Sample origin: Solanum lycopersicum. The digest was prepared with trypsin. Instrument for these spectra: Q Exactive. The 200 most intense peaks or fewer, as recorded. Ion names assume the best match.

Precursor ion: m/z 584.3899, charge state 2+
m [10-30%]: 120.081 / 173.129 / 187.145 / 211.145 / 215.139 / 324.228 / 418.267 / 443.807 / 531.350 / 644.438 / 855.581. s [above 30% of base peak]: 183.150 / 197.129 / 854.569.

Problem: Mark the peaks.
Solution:
mz,ion
418.267,y4
531.350,y5 +I
644.438,y6 +I
854.569,y8 +PI
215.139,b2 +LT
197.129,b2-H2O
187.145,a2
183.150,int(PI-CO)
211.145,int(PI)
324.228,int(PII)

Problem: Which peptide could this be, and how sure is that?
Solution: LTVPIIISLAK
Assignment confidence: secure

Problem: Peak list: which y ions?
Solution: y4, y5, y6 and y8.

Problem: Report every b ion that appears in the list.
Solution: b2.